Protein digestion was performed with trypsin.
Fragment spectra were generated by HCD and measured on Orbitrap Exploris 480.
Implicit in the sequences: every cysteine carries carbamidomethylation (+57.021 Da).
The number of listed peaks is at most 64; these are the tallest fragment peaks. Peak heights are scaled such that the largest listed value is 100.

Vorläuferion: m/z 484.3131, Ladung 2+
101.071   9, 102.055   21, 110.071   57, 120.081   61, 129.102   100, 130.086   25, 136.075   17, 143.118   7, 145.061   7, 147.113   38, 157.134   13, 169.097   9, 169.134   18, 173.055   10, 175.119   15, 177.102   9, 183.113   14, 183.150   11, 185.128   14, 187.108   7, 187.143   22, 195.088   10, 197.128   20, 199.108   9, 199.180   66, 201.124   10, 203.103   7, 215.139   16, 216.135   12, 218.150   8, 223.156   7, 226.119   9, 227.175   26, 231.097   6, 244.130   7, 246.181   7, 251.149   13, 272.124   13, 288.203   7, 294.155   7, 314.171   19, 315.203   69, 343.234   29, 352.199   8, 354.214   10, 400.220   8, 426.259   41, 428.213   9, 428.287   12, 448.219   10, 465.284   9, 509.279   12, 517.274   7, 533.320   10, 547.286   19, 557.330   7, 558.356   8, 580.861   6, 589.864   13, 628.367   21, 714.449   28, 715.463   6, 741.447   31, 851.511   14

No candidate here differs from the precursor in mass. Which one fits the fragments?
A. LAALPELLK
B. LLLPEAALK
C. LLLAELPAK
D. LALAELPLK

LLLAELPAK, choice C.

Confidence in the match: very strong
Peak annotations:
- 102.055: immonium E
- 129.102: y1-H2O
- 130.086: y1-NH3
- 147.113: y1
- 199.180: a2
- 201.124: y2-NH3
- 218.150: y2
- 227.175: b2
- 314.171: int LAE
- 315.203: y3
- 428.287: y4
- 557.330: y5
- 628.367: y6
- 741.447: y7